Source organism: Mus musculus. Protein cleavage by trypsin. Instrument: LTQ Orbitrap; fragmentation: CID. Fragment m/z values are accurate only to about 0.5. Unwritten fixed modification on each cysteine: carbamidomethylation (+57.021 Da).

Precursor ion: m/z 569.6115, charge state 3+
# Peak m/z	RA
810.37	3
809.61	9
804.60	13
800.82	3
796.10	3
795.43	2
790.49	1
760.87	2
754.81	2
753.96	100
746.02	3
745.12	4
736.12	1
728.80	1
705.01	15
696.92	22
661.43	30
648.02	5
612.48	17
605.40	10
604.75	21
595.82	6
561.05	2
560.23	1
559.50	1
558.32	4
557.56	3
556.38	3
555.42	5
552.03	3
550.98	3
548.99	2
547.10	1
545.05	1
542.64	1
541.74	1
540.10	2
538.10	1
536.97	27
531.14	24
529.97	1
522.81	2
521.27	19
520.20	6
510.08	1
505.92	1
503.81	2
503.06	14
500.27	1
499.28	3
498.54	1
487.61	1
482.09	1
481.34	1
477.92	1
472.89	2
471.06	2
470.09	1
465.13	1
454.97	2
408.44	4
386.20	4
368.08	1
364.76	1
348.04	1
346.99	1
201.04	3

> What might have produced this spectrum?
VTNAIS[Phospho]PESSPGVGRR (very strong, 99%)

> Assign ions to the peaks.
408.44 -> y8(2+), 521.27 -> y10(2+) +PE, 604.75 -> y11(2+) +S[Phospho], 661.43 -> y12(2+) +I, 696.92 -> y13(2+) +A, 753.96 -> y14(2+) +N, 503.06 -> y14(3+), 804.60 -> y15(2+) +T, 201.04 -> b2 +VT, 386.20 -> b4 +NA, 499.28 -> b5 +I, 612.48 -> y12-98(2+), 648.02 -> y13-98(2+), 705.01 -> y14-98(2+), 500.27 -> b5 13C